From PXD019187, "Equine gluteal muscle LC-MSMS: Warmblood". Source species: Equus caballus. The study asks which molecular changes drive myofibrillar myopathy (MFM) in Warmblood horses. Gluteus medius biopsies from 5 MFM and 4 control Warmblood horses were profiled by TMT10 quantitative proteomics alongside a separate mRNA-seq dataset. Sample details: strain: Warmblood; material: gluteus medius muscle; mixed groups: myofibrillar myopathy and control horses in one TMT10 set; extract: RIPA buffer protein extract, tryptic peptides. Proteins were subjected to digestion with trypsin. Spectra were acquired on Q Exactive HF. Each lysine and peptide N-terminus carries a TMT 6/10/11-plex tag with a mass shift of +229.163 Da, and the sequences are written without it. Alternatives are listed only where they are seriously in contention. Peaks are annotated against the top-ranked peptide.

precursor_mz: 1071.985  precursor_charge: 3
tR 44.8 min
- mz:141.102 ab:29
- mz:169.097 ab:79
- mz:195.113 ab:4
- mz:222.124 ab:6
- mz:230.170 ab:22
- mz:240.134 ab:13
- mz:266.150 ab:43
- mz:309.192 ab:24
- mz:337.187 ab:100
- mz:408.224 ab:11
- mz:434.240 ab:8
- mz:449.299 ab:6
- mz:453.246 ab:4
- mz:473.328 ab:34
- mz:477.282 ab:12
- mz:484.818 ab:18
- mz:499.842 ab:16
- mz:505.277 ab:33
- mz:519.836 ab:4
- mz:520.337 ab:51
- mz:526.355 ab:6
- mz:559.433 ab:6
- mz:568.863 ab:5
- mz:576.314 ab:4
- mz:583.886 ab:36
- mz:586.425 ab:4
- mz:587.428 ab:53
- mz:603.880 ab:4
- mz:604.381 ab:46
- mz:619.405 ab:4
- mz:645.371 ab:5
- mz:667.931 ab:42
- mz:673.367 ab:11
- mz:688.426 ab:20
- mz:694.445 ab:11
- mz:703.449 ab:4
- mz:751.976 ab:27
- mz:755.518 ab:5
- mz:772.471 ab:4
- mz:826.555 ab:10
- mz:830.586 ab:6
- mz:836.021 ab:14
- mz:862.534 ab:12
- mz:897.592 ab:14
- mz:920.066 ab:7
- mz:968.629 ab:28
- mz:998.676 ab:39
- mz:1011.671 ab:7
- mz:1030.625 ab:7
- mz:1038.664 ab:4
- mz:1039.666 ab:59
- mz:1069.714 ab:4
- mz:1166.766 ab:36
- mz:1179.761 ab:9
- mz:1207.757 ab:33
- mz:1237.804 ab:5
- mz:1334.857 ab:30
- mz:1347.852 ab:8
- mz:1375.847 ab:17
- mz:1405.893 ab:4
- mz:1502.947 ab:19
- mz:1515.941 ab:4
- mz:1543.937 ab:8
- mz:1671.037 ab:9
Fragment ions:
m/z 473.328: y(2) +PK
m/z 830.586: y(3) +K
m/z 998.676: y(5) +PA
m/z 499.842: y(5)^2+
m/z 1069.714: y(6) +A
m/z 1166.766: y(7) +P
m/z 583.886: y(7)^2+
m/z 1237.804: y(8) +A
m/z 619.405: y(8)^2+
m/z 1334.857: y(9) +P
m/z 667.931: y(9)^2+
m/z 1405.893: y(10) +A
m/z 703.449: y(10)^2+
m/z 1502.947: y(11) +P
m/z 751.976: y(11)^2+
m/z 1671.037: y(13) +PA
m/z 836.021: y(13)^2+
m/z 920.066: y(15)^2+ +PA
m/z 587.428: b(1) +K
m/z 755.518: b(3) +PA
m/z 826.555: b(4) +A
m/z 897.592: b(5) +A
m/z 449.299: b(5)^2+
m/z 968.629: b(6) +A
m/z 484.818: b(6)^2+
m/z 1039.666: b(7) +A
m/z 520.337: b(7)^2+
m/z 568.863: b(8)^2+ +P
m/z 1207.757: b(9) +A
m/z 604.381: b(9)^2+
m/z 1375.847: b(11) +PA
m/z 688.426: b(11)^2+
m/z 1543.937: b(13) +PA
m/z 772.471: b(13)^2+
m/z 559.433: a(1)
m/z 1011.671: a(7)
m/z 1179.761: a(9)
m/z 1347.852: a(11)
m/z 1515.941: a(13)
m/z 141.102: int PA-CO
m/z 169.097: int PA
m/z 240.134: int PAA
m/z 266.150: int PAP
m/z 337.187: int APAP
m/z 434.240: int PAPAP
m/z 453.246: int PAAAAA
m/z 505.277: int PAPAPA
m/z 526.355: int PAK
m/z 694.445: int PAPAK
m/z 230.170: cleaved tag
Ranked matches: {"KPAAAAAPAPAPAPAPAPAPAPAKPK": "very high, 99%"}
Mods: only the fixed ones
Theoretical neutral mass: 3212.9573 Da
Matched intensity: 91%
Backbone bonds with an ion: 19 of 25
From protein: Myosin light chain 1/3, skeletal muscle isoform (MYL1, F7AX54)
Residues: 9-34
Organism: Equus caballus
Observed mass: 3212.933 Da